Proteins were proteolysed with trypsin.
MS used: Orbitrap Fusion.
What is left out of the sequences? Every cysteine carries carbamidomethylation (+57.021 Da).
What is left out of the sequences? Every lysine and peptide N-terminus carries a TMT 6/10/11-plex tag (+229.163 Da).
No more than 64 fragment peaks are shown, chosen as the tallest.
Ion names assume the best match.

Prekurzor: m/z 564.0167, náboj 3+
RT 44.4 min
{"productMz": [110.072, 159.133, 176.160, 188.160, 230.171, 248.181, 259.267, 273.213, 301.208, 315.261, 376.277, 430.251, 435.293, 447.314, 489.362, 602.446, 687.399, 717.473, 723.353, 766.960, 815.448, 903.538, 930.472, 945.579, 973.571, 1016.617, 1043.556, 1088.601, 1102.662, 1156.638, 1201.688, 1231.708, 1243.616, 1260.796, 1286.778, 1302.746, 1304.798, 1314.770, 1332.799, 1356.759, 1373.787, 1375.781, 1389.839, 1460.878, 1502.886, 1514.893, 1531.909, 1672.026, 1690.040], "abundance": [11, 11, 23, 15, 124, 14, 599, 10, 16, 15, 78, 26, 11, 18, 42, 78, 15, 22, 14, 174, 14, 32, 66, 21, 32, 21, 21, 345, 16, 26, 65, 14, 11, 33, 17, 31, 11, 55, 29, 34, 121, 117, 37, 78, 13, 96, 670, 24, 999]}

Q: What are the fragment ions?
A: 376.277 is y1, 489.362 is y2, 602.446 is y3, 717.473 is y4, 903.538 is y6, 1260.796 is y7, 1389.839 is y8, 301.208 is b1, 430.251 is b2, 973.571 is b5, 1088.601 is b6, 1201.688 is b7, 1314.770 is b8, 273.213 is a1, 945.579 is a5, 1286.778 is a8, 1690.040 is precursor, 230.171 is whole tag

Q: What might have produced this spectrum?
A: AEKGEDILK
Confidence: confident, 99%

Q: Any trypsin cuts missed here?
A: 1, on the C-terminal side of K3.

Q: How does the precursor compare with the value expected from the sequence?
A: The theoretical m/z is 564.0167, which gives an error of +0.1 ppm.

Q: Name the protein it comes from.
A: Aminopeptidase AmpS (ampS, P39762), residues 294 to 302.